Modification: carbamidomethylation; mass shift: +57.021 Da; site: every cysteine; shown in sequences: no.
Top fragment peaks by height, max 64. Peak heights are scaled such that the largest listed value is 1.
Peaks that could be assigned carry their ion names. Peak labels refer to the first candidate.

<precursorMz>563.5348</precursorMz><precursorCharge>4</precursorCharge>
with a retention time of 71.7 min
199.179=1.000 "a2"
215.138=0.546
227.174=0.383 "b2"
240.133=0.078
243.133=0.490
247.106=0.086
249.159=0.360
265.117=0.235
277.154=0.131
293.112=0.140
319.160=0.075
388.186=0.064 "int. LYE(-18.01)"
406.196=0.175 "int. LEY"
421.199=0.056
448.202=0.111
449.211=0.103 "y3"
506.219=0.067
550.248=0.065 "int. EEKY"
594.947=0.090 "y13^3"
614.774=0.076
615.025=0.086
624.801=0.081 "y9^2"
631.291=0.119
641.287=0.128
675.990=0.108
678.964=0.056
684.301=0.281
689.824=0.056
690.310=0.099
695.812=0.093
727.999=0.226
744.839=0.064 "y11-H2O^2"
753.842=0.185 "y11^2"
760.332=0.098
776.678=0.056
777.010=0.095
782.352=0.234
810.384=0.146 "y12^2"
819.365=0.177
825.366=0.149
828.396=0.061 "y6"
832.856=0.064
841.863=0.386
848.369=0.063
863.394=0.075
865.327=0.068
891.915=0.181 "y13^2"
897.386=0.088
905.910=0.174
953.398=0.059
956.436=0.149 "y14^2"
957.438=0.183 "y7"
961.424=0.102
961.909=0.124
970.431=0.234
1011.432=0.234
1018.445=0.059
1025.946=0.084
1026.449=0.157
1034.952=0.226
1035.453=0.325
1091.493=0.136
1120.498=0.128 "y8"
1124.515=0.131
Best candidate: LLLEYLEEKYEEHLYE(-18.01)R
Posterior probability: 75%
Not ruled out: LLLEYLEEKYEE(-18.01)HLYER [10%]
Too few site-determining ions to place the modification firmly.
From protein: Glutathione S-transferase class-mu 26 kDa isozyme (P08515) | Protein positions: 19-35 | Species: Schistosoma japonicum | Measured neutral mass: 2250.110 Da

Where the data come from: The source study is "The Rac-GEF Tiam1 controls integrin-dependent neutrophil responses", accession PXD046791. Species sampled: Mus musculus. The study asks how the Rac-GEF Tiam1 controls neutrophil adhesion, migration and effector responses. Proteins binding nucleotide-free GST-Rac1-G15A were pulled down from fMLP-stimulated wild type and Tiam1 knockout mouse neutrophils and identified by mass spectrometry. Conditions of this sample: material: neutrophils; treatment: fMLP; bait GST-Rac1-G15A; extract: GST-Rac1-G15A pull-down, high-pH reversed-phase fractions. Proteolysis: trypsin. MS2 spectra: HCD, acquired on Orbitrap Fusion Lumos.